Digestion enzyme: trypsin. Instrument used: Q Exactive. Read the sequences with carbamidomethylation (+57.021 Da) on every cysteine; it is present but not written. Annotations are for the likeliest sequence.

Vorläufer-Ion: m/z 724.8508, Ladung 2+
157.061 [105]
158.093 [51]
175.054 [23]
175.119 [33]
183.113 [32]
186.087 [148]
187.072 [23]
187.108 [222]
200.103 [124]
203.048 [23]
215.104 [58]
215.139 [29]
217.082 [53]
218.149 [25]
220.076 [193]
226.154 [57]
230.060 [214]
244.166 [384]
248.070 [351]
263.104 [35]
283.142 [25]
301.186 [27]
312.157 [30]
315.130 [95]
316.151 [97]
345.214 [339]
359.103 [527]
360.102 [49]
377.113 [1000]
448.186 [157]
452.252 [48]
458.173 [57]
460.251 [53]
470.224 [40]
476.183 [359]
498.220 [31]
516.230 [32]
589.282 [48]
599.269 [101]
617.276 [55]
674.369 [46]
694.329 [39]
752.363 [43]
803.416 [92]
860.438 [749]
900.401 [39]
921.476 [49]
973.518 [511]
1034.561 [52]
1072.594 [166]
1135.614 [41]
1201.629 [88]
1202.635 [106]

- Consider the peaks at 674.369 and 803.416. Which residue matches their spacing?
  Taking the difference yields 129.047, in agreement with glutamate (E), residue mass 129.043.

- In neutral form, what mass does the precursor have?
  A neutral mass of 1447.687 Da follows from (m/z − 1.00728) × 2.

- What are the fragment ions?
  244.166	y2
345.214	y3
674.369	y6
803.416	y7
860.438	y8
973.518	y9
1072.594	y10
1201.629	y11
248.070	b2
377.113	b3
476.183	b4
226.154	y2-H2O
230.060	b2-H2O
359.103	b3-H2O
458.173	b4-H2O
220.076	a2
448.186	a4
187.072	int. GE
215.139	int. TI
217.082	int. SE
316.151	int. SEV
1202.635	y11 isotope

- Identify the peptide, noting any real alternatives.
  1. CSEVIGEDTITPK (0.99)

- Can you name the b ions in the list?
  b2, b3 and b4.

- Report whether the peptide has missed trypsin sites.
  No site was missed.